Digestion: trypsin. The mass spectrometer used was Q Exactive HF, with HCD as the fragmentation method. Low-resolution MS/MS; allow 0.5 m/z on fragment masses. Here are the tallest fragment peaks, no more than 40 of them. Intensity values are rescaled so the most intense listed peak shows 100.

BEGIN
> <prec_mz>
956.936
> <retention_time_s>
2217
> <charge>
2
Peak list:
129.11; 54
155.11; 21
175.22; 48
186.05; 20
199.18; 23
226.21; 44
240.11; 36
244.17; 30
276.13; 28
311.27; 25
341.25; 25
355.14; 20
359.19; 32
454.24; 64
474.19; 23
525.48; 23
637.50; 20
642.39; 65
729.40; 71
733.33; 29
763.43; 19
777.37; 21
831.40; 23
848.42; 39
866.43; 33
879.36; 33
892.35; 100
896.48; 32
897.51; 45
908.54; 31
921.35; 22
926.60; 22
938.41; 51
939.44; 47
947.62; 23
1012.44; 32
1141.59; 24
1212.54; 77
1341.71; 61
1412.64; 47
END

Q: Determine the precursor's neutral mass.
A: A neutral mass of 1911.857 Da follows from (m/z − 1.00728) × 2.

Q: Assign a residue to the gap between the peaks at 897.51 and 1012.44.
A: The interval measures 114.93 and matches aspartate (D), residue mass 115.03.

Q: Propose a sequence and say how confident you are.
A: EKGSVAEAEDC[Carbamidomethyl]YNTALR - confident

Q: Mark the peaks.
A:
| m/z | ion |
|---|---|
| 175.22 | y1 |
| 359.19 | y3 |
| 897.51 | y7 |
| 1012.44 | y8 |
| 1141.59 | y9 |
| 1212.54 | y10 |
| 1341.71 | y11 |
| 1412.64 | y12 |
| 892.35 | y16^2 |
| 341.25 | y3-18 |
| 240.11 | b2-18 |
| 947.62 | p-18^2 |